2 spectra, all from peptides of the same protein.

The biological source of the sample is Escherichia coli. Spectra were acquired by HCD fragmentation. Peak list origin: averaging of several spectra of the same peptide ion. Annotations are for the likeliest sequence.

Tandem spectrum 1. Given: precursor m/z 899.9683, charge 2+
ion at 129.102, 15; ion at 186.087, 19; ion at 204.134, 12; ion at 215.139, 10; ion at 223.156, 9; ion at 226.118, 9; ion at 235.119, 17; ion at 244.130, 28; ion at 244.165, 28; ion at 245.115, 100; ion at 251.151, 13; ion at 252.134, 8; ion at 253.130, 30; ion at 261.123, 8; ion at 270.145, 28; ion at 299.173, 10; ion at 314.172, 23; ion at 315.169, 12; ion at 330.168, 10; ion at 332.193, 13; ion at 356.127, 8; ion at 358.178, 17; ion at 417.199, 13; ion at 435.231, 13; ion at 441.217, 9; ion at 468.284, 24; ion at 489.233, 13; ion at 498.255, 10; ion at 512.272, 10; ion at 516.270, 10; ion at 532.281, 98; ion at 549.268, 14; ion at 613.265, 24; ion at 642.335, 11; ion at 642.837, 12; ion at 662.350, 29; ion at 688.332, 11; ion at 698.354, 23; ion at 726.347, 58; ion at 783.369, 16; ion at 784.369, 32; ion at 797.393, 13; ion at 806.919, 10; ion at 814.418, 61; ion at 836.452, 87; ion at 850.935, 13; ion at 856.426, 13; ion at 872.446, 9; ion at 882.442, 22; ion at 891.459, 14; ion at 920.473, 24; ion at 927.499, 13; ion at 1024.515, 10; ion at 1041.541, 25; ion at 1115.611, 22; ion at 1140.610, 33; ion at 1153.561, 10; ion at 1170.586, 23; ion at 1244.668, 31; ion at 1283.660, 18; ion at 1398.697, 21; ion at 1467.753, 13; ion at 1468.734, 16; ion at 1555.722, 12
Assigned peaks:
| m/z | ion |
|---|---|
| 204.134 | y2 +GK |
| 332.193 | y3 +Q |
| 814.418 | y7 |
| 927.499 | y8 +L |
| 1041.541 | y9 +N |
| 1170.586 | y10 +E |
| 1283.660 | y11 +L |
| 642.335 | y11²⁺ |
| 1398.697 | y12 +D |
| 806.919 | y14²⁺ +TL |
| 516.270 | b5 |
| 872.446 | b8 +LEN |
| 1467.753 | b13 |
| 129.102 | y1-H2O |
| 315.169 | y3-NH3 |
| 797.393 | y7-NH3 |
| 1024.515 | y9-NH3 |
| 512.272 | y9-H2O²⁺ |
| 1153.561 | y10-NH3 |
| 270.145 | b3-H2O |
| 498.255 | b5-H2O |
| 891.459 | precursor-NH3²⁺ |
| 330.168 | internal TLD |
| 417.199 | internal STLD |
| 642.837 | y11²⁺ isotope |
| 1468.734 | b13 isotope |
Candidate: VSTLDLENLPRNDQGK (confidence 0.99)

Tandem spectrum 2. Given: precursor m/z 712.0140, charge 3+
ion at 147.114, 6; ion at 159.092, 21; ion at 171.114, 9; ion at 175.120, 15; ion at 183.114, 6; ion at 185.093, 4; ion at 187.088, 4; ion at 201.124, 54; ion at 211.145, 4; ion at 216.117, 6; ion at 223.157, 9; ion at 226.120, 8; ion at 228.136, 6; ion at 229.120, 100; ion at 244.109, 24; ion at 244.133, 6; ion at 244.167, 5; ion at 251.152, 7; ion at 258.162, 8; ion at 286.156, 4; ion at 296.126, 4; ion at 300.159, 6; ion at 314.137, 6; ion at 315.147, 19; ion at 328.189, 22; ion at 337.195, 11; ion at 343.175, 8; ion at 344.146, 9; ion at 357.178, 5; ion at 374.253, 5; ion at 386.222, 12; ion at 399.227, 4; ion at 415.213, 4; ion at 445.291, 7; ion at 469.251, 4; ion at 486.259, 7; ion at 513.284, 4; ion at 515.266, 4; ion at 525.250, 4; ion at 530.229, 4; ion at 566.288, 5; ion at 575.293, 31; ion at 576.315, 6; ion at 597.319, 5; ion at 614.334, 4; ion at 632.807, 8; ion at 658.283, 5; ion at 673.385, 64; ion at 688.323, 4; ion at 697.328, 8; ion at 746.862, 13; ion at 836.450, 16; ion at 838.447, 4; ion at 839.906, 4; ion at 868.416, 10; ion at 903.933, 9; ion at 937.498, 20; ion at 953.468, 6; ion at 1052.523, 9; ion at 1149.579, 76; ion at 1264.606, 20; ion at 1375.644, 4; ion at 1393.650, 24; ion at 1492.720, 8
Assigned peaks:
| m/z | ion |
|---|---|
| 175.120 | y1 +R |
| 374.253 | y3 +AK |
| 445.291 | y4 +A |
| 673.385 | y6 +PM |
| 337.195 | y6²⁺ |
| 836.450 | y7 +Y |
| 937.498 | y8 +T |
| 469.251 | y8²⁺ |
| 1052.523 | y9 +D |
| 1149.579 | y10 +P |
| 575.293 | y10²⁺ |
| 1264.606 | y11 +D |
| 632.807 | y11²⁺ |
| 1393.650 | y12 +E |
| 697.328 | y12²⁺ |
| 1492.720 | y13 +V |
| 746.862 | y13²⁺ |
| 839.906 | y14²⁺ +W |
| 868.416 | y15²⁺ +G |
| 903.933 | y16²⁺ +A |
| 953.468 | y17²⁺ +V |
| 229.120 | b2 +VE |
| 328.189 | b3 +V |
| 399.227 | b4 +A |
| 566.288 | y10-H2O²⁺ |
| 1375.644 | y12-H2O |
| 688.323 | y12-H2O²⁺ |
| 201.124 | a2 |
| 171.114 | internal VA |
| 216.117 | internal GW-CO |
| 228.136 | internal VAG |
| 244.109 | internal GW |
| 258.162 | internal WV-CO |
| 286.156 | internal WV |
| 296.126 | internal PDT-H2O |
| 300.159 | internal EVA |
| 314.137 | internal PDT |
| 315.147 | internal AGW |
| 343.175 | internal GWV |
| 344.146 | internal VED |
| 357.178 | internal EVAG |
| 530.229 | internal WVED |
| 159.092 | W immonium |
Candidate: VEVAGWVEDPDTYPMAAKR (confidence 0.99)

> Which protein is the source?
Asparagine--tRNA ligase (asnS, P0A8M0).

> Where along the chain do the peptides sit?
VEVAGWVEDPDTYPMAAKR (97-115), VSTLDLENLPRNDQGK (179-194).

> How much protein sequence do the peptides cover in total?
8% of the sequence (35 out of 466 residues).